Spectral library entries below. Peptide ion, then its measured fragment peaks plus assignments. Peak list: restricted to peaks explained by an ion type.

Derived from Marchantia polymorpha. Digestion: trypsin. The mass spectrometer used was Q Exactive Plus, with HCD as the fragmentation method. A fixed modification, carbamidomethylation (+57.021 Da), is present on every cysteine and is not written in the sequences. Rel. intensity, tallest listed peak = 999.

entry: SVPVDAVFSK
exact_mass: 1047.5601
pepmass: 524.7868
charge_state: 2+
mz: [431.737,120.081,159.113,666.344,169.133,147.113,862.465,129.102,765.411,130.086,197.128,187.107,383.190,381.213,143.118,312.154,551.320,234.145,171.113,286.138,482.262,480.278]
intensity: [999,971,774,576,530,432,376,285,280,222,192,175,165,129,118,102,92,87,78,68,66,56]
assignment: ["y_8(2+)","immonium F","a_2","y_6","VP-CO internal","y_1","y_8","y_1-H2O","y_7","y_1-NH3","VP internal","b_2","PVDA internal","y_3","AV-CO internal","PVD internal","y_5","y_2","AV internal","VDA internal","PVDAV internal","y_4"]
How sure: secure, 99%